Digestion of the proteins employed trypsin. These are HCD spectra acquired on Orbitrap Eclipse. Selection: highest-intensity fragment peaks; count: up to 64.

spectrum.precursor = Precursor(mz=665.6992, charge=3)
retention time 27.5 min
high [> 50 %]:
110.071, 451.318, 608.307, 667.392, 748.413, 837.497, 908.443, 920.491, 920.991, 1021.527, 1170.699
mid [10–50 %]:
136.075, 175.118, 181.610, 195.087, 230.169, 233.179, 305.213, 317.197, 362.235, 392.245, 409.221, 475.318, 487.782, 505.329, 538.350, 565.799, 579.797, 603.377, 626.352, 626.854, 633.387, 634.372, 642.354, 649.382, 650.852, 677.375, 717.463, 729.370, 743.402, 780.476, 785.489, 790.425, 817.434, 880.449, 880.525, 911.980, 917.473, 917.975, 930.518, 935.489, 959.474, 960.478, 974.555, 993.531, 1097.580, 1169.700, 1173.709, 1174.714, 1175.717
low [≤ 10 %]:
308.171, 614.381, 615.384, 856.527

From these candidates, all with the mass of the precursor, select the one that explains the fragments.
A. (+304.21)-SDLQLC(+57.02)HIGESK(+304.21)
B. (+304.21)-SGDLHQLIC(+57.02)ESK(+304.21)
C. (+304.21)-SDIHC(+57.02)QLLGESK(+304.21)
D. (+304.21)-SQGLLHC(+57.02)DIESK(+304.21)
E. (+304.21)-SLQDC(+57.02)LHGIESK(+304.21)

Option E.

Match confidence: 0.99
Ions assigned: 451.318 is y1; 538.350 is y2; 667.392 is y3; 780.476 is y4; 837.497 is y5; 974.555 is y6; 487.782 is y6++; 392.245 is b1; 505.329 is b2; 633.387 is b3; 748.413 is b4; 908.443 is b5; 1021.527 is b6; 579.797 is b7++; 608.307 is b8++; 729.370 is b10++; 649.382 is y3-H2O; 880.449 is a5; 993.531 is a6; 195.087 is internal HG; 308.171 is internal LHG; 110.071 is imm H; 305.213 is tag ion